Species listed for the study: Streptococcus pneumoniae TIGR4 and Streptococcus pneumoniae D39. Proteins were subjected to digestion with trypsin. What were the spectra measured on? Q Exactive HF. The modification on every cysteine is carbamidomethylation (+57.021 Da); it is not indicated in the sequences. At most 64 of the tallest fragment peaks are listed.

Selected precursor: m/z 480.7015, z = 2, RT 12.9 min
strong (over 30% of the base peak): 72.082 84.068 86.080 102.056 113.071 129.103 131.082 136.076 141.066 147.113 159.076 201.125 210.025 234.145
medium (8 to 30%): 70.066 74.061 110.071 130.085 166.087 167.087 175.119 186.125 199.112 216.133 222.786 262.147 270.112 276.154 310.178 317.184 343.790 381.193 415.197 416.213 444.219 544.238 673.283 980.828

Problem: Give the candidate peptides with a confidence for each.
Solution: GTEEYM[+15.9949]SK (prob. 99%)

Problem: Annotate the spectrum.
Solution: 129.103 (y1-H2O); 131.082 (a2); 159.076 (b2); 234.145 (y2); 136.076 (immonium Y); 102.056 (immonium E); 141.066 (b2-H2O); 147.113 (y1); 544.238 (y4); 130.085 (y1-NH3); 216.133 (y2-H2O); 270.112 (b3-H2O); 74.061 (immonium T); 317.184 (y3-CH4SO); 673.283 (y5)

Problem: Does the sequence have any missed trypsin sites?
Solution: Zero missed sites.

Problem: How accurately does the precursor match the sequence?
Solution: Theory gives m/z 480.7026; the error is then -2.3 ppm.

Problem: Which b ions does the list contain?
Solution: b2.